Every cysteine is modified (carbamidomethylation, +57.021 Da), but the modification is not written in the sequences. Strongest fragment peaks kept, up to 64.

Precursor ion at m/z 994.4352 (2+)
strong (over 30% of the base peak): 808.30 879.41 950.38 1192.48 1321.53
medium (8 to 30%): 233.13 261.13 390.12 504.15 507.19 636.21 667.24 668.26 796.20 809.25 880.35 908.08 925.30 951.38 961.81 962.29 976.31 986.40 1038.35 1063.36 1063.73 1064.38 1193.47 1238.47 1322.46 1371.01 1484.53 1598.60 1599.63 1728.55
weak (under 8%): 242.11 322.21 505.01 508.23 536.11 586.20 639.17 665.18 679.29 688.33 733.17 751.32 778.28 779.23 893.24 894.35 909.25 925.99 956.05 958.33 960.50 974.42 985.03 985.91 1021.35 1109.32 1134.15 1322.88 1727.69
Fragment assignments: [(322.21, "y2 +FR"), (507.19, "y4 +GQ"), (636.21, "y5 +E"), (751.32, "y6 +D"), (808.30, "y7 +G"), (879.41, "y8 +A"), (950.38, "y9 +A"), (1063.36, "y10 +I"), (1192.48, "y11 +E"), (1321.53, "y12 +E"), (1484.53, "y13 +Y"), (1598.60, "y14 +N"), (1727.69, "y15 +E"), (261.13, "b2 +M[Oxidation]L"), (390.12, "b3 +E"), (504.15, "b4 +N"), (667.24, "b5 +Y"), (796.20, "b6 +E"), (925.30, "b7 +E"), (1038.35, "b8 +I"), (1109.32, "b9 +A"), (733.17, "y6-H2O"), (778.28, "b6-H2O"), (779.23, "b6-NH3"), (1021.35, "b8-NH3"), (233.13, "a2"), (639.17, "a5"), (986.40, "precursor-NH3(2+)"), (668.26, "b5 13C"), (809.25, "y7 13C"), (880.35, "y8 13C"), (951.38, "y9 13C"), (1193.47, "y11 13C"), (1322.46, "y12 13C"), (1599.63, "y14 13C")]
Leading candidate: M[Oxidation]LENYEEIAAGDEGQFR (secure)
Chemical formula: C84H126N22O32S
Calculated mass: 1986.8629 Da
Precursor error: -3.6 ppm
Bond coverage: 13 of 16
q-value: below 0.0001
Protein match: Cullin-7 (Cul7, Q8VE73)
Position in protein: 374-390
Taxon: Mus musculus
Precursor neutral mass: 1986.856 Da

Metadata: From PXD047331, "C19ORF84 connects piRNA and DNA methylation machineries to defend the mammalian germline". The sample was taken from Mus musculus. The study examines how the piRNA pathway directs DNA methylation of young transposons in the male mouse germline, identifying C19ORF84 as a partner of SPOCD1 that links it to the de novo methylation machinery. Immunoprecipitation-mass spectrometry of tagged germline proteins was used to define interactors; this run is an HA-tagged DNMT3L pull-down. The sample was digested using trypsin. The measurements used Orbitrap Fusion Lumos as the mass spectrometer and HCD for fragmentation. Expect fragment mass errors of up to 0.5 m/z.